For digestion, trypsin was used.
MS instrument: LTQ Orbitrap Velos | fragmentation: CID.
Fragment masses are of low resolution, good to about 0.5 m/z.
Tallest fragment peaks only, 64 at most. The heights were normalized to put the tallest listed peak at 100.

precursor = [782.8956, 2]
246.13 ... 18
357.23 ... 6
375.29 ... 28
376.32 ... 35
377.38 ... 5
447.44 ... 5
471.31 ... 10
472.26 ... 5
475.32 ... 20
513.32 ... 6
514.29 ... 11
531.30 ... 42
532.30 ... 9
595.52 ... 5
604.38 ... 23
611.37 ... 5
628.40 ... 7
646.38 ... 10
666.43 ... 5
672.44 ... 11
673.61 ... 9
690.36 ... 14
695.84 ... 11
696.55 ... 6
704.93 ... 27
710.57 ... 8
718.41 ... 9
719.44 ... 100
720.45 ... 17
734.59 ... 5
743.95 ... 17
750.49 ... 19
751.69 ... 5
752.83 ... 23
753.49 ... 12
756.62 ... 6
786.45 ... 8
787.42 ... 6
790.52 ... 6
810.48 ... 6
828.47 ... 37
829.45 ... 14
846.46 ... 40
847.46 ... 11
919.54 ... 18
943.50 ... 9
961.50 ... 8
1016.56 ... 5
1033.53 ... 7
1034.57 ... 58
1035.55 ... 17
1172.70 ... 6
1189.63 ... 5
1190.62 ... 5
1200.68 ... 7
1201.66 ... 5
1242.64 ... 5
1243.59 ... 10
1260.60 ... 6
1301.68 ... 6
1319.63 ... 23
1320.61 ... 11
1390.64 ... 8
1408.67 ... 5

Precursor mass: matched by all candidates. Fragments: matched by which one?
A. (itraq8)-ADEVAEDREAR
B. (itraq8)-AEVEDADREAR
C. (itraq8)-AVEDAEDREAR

It's C: (itraq8)-AVEDAEDREAR. How many b and y ions match? 16 for A, 15 for B and 18 for C.

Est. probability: 99%
Assigned peaks: 246.13 y2, 375.29 y3, 531.30 y4, 646.38 y5, 846.46 y7, 961.50 y8, 1189.63 y10, 595.52 y10(2+), 376.32 b1, 475.32 b2, 604.38 b3, 719.44 b4, 790.52 b5, 919.54 b6, 1034.57 b7, 1190.62 b8, 1319.63 b9, 1390.64 b10, 357.23 y3-H2O, 513.32 y4-H2O, 514.29 y4-NH3, 628.40 y5-H2O, 828.47 y7-H2O, 943.50 y8-H2O, 1016.56 b7-H2O, 1301.68 b9-H2O, 447.44 a2, 377.38 b1 M+1, 532.30 y4 M+1, 720.45 b4 M+1, 847.46 y7 M+1, 1035.55 b7 M+1, 1320.61 b9 M+1